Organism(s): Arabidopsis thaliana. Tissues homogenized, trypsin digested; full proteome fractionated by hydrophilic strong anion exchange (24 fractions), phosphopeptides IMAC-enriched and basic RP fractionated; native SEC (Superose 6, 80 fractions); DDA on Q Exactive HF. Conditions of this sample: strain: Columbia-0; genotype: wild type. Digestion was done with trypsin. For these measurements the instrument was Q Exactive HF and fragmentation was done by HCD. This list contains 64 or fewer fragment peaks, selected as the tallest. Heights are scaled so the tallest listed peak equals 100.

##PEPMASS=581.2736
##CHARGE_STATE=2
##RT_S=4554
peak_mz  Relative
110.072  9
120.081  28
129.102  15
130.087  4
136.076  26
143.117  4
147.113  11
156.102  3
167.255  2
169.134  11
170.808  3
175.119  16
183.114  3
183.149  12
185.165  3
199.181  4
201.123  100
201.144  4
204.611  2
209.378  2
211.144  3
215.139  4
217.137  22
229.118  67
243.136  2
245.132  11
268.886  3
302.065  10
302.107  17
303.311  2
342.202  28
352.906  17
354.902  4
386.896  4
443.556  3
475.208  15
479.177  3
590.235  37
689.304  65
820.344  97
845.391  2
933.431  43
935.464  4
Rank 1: DIIMVDH[Oxidation]M[Oxidation]R
Confidence: 0.90
Theoretical neutral mass: 1160.5318 Da; Mass error: +0.7 ppm; Explained intensity: 70%; Backbone bonds with an ion: 6 of 8; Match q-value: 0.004; Order taken from the database: D1-I2, H7-M8
Ion assignments:
| m/z | ion |
|---|---|
| 201.123 | a2 |
| 820.344 | y6 |
| 229.118 | b2 |
| 689.304 | y5 |
| 933.431 | y7 |
| 590.235 | y4 |
| 342.202 | b3 |
| 217.137 | int IM-CO |
| 175.119 | y1 |
| 475.208 | y3 |
| 245.132 | int IM |
| 110.072 | H immonium |